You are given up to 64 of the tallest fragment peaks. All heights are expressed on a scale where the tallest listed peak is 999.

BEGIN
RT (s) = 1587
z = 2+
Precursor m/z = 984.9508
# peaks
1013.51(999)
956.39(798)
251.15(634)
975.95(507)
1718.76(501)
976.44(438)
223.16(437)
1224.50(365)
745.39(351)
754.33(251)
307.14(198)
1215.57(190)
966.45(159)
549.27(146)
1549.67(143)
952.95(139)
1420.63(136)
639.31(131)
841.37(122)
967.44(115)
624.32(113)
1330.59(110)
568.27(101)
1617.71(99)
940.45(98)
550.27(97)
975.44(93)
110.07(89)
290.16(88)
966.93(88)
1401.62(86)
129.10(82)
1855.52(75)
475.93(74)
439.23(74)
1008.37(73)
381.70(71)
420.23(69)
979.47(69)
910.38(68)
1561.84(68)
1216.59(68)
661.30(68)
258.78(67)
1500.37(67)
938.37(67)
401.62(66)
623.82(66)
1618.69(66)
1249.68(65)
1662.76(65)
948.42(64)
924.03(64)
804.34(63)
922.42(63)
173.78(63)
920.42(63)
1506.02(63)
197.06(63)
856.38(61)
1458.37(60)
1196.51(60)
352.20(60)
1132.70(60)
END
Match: HITSEADSDPGNPVELC(cam)K [firm, 99%]
Modifications: carbamidomethylation on C17 | Molecular formula: C81H129N23O32S | Precursor mass error: -1.2 ppm | Explained intensity: 75% | Residues the ladder does not order: H1-I2, P10-N12, C17-K18
Peak labels: 110.07 -> imm H, 129.10 -> y(1)-H2O, 223.16 -> a(2), 251.15 -> b(2), 307.14 -> y(2), 352.20 -> b(3), 420.23 -> y(3), 439.23 -> b(4), 549.27 -> y(4), 550.27 -> b(5)-H2O, 568.27 -> b(5), 639.31 -> b(6), 661.30 -> b(13)²⁺, 745.39 -> y(6), 754.33 -> b(7), 841.37 -> b(8), 938.37 -> b(9)-H2O, 956.39 -> b(9), 975.95 -> parent-H2O²⁺, 976.44 -> parent-NH3²⁺, 1013.51 -> y(9), 1196.51 -> a(12), 1215.57 -> y(11), 1224.50 -> b(12), 1330.59 -> y(12), 1401.62 -> y(13), 1420.63 -> b(14), 1549.67 -> b(15), 1617.71 -> y(15), 1662.76 -> b(16), 1718.76 -> y(16)

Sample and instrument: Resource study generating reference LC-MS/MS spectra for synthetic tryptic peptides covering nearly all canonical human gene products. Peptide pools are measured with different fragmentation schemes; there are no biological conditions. Fragmented by HCD. Material: synthetic peptides.